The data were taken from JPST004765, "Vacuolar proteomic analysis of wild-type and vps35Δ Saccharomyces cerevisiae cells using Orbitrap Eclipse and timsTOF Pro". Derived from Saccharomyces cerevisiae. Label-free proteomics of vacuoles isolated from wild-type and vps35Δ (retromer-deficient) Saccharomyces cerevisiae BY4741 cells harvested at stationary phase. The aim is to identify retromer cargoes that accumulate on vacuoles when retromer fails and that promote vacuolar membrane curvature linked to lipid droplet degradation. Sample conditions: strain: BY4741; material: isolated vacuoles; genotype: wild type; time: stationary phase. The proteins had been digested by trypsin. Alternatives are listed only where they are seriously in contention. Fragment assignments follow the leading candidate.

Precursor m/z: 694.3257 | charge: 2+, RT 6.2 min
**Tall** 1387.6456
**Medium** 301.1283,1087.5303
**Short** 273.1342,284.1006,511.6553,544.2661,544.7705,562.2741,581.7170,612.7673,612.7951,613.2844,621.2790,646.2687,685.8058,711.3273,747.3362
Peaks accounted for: 1387.65 [prec], 301.13 [b(2)], 1087.53 [y(10)], 612.80 [y(11)^2], 273.13 [a(2)], 621.28 [b(11)^2], 544.27 [y(10)^2], 544.77 [y(10)^2 isotope], 612.77 [b(11)-17^2], 685.81 [prec-17^2]
Putative IDs:
1. YHPDKPTGDTEK: 90%
PTMs: none; Chemical formula: C60H90N16O22; Calculated mass: 1386.6416 Da; Precursor mass error: -3.4 ppm; Bond coverage: 3 of 11; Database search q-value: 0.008; Source protein: Protein SIS1 (SIS1, P25294); Order not shown by the fragments: P3-E11